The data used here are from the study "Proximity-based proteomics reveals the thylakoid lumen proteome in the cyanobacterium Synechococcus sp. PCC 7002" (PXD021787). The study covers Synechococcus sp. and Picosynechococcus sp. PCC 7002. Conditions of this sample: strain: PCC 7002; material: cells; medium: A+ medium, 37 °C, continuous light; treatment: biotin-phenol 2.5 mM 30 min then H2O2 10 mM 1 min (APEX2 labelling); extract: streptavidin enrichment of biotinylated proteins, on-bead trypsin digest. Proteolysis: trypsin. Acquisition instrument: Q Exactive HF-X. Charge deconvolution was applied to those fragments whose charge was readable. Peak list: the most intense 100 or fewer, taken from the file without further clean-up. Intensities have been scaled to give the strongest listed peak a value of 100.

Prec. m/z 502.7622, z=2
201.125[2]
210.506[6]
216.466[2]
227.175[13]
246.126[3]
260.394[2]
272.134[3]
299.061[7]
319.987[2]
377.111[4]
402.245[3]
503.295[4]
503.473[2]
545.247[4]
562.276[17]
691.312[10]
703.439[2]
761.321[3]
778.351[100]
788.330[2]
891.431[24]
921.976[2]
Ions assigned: {"201.13": "internal LS", "227.18": "b2", "272.13": "y2-NH3", "377.11": "internal SEC[Carbamidomethyl]", "402.25": "y3", "545.25": "y4-NH3", "562.28": "y4", "691.31": "y5", "761.32": "y6-NH3", "778.35": "y6", "891.43": "y7"}
Peptide: ILSEC[Carbamidomethyl]LNR [almost certain]
Mods: carbamidomethylation on C5
Calculated mass: 1003.5121 Da
Precursor error: -2.2 ppm
Explained intensity: 84%
Bond coverage: 5 of 7
Residues whose order the peaks leave open: L6-R8